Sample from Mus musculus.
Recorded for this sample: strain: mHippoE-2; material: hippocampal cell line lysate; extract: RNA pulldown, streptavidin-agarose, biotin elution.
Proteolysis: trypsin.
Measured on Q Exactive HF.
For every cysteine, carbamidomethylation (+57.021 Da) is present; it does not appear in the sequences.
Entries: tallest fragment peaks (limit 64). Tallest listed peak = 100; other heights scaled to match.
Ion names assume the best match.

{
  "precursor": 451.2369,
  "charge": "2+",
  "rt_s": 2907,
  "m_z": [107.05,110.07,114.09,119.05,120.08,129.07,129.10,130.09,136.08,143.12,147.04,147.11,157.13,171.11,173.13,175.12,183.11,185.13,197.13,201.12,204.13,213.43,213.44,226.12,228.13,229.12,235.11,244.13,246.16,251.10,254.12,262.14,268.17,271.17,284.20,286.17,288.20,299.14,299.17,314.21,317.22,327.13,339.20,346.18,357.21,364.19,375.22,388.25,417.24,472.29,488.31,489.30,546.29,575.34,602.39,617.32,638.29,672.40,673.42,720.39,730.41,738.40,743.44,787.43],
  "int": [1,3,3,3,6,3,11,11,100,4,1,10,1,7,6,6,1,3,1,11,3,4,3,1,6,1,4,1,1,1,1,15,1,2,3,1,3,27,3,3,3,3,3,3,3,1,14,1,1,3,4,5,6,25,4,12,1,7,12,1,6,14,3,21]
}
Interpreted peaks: [(129.10, "y1-H2O"), (130.09, "y1-NH3"), (136.08, "Y immonium"), (147.11, "y1"), (173.13, "int SI-CO"), (183.11, "int SI-H2O"), (201.12, "int SI"), (229.12, "int LD"), (244.13, "y2-H2O"), (251.10, "int YS"), (262.14, "y2"), (299.14, "a2"), (314.21, "int SIL"), (327.13, "b2"), (346.18, "int YSI-H2O"), (357.21, "y3-H2O"), (364.19, "int YSI"), (375.22, "y3"), (488.31, "y4"), (575.34, "y5"), (720.39, "y6-H2O"), (738.40, "y6")]
Best candidate: YYSILDK
Probability: 0.99
Mods: none
Formula: C43H64N8O13
Calculated monoisotopic mass: 900.4593 Da
Backbone bonds with an ion: 6 of 6
Species: Mus musculus
Precursor neutral mass: 900.459 Da
Residues the ladder does not order: none
Further peaks fit a co-eluting peptide: IGLAEEIR [z=2] - b2 171.11, y1 175.12, b3 284.20, y2 288.20, y3 417.24, y4 546.29, y5 617.32, y6 730.41, y7 787.43